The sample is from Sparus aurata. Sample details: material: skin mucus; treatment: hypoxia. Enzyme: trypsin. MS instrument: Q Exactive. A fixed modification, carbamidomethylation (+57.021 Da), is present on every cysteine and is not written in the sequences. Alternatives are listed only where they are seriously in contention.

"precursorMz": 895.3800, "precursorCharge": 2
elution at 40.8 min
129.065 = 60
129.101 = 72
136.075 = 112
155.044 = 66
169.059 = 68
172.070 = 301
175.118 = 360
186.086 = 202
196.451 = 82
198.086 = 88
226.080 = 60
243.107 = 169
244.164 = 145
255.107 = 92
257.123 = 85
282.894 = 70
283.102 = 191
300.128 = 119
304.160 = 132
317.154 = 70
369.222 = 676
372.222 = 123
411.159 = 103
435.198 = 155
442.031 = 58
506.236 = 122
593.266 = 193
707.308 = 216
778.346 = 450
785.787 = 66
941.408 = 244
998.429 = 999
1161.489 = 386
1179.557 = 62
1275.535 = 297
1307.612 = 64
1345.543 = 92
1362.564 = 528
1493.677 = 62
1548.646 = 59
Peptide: GNAGQSNYGYANSAMER (confident)
PTMs: none; Theoretical neutral mass: 1788.7486 Da; Mass error: -1.7 ppm; Matched intensity: 75%; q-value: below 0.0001; From protein: Fatty acid synthase (FASN, A0A671VFH0); Residues: 2052-2068; Observed mass: 1788.745 Da; Residues whose order the peaks leave open: G1-N2
Fragment ions: 175.118 is y1, 304.160 is y2, 435.198 is y3, 506.236 is y4, 593.266 is y5, 707.308 is y6, 778.346 is y7, 941.408 is y8, 998.429 is y9, 1161.489 is y10, 1275.535 is y11, 1362.564 is y12, 172.070 is b2, 243.107 is b3, 300.128 is b4, 1345.543 is y12-NH3, 155.044 is b2-NH3, 226.080 is b3-NH3, 283.102 is b4-NH3, 411.159 is b5-NH3, 129.065 is int. AG, 186.086 is int. NA, 257.123 is int. AGQ, 136.075 is immonium Y